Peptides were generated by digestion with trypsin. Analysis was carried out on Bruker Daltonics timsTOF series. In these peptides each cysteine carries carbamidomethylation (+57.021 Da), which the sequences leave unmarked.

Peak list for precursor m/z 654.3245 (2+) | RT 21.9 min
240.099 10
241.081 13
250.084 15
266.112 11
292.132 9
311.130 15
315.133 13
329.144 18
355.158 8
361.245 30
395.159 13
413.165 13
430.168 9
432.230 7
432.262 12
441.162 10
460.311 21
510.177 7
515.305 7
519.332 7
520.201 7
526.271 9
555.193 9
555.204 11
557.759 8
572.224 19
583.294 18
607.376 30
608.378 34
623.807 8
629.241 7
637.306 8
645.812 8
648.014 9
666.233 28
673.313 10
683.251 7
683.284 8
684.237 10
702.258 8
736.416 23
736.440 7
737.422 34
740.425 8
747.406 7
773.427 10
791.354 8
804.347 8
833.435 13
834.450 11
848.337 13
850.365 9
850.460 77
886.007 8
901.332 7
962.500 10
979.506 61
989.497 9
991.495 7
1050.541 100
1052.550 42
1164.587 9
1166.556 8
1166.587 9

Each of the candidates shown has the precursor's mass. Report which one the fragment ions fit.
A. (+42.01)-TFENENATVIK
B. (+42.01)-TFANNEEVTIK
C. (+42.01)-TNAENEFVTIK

Choice C, (+42.01)-TNAENEFVTIK. Matches (b and y ions) = 3 for A, 4 for B and 11 for C.

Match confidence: very likely, 85%
Marked peaks: 1050.541 (y9+) | 850.460 (y7+) | 979.506 (y8+) | 607.376 (y5+) | 361.245 (y3+) | 736.416 (y6+) | 460.311 (y4+) | 572.224 (b5+) | 329.144 (b3+) | 311.130 (b3-H2O+) | 833.435 (y7-NH3+) | 241.081 (b2-NH3+) | 848.337 (b7+) | 555.204 (b5-NH3+) | 684.237 (b6-NH3+) | 441.162 (b4-NH3+) | 240.099 (b2-H2O+) | 1164.587 (y10+) | 645.812 (precursor-NH3++) | 683.251 (b6-H2O+) | 520.201 (internal ENEF)